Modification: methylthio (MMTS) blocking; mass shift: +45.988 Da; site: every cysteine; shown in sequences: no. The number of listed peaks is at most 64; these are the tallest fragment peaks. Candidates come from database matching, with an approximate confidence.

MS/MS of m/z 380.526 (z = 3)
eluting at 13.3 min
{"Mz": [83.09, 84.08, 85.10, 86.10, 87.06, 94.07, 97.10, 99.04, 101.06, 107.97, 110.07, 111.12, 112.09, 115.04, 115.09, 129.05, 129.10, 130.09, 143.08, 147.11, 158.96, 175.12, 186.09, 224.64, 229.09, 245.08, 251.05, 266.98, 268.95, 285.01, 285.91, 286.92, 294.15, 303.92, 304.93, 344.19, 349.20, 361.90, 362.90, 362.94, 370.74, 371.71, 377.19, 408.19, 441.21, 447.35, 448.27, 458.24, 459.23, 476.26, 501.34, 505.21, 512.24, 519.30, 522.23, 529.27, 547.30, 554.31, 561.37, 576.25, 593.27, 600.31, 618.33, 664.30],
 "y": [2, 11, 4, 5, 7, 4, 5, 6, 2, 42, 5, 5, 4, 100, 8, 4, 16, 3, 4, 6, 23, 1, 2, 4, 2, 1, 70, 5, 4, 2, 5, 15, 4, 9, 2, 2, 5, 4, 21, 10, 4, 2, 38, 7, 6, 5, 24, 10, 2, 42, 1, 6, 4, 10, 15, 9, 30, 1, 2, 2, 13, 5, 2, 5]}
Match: RYGVAANNM[Oxidation]K
Conf.: 99%
Modifications: oxidation on M9; Chemical formula: C47H78N16O15S; Calculated monoisotopic mass: 1138.5553 Da; Bond coverage: 7 of 9; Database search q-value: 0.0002; Source protein: PHD finger protein 3 (PHF3, Q92576); Residues: 1297-1306; Species: Homo sapiens; Measured neutral mass: 1138.556 Da
Fragment ions: 84.08 immonium K-NH3, 87.06 immonium N, 112.09 immonium R-NH3, 129.10 y1-H2O, 130.09 y1-NH3, 147.11 y1, 294.15 y2, 344.19 y3-CH4SO, 349.20 a3, 377.19 b3, 408.19 y3, 448.27 a4, 458.24 y4-CH4SO, 459.23 b4-NH3, 476.26 b4, 505.21 y4-NH3, 519.30 a5, 522.23 y4, 529.27 y5-CH4SO, 547.30 b5, 576.25 y5-NH3, 593.27 y5, 600.31 y6-CH4SO, 618.33 b6, 664.30 y6

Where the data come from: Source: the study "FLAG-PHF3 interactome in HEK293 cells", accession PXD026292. Source species: Homo sapiens. Experimental condition: strain: HEK293T; material: cells (anti-FLAG immunoprecipitate); time: 48 h after transfection; extract: glycine eluate, trypsin digest. The protease here was trypsin. The peptide ions were fragmented by HCD; the mass spectrometer was Q Exactive.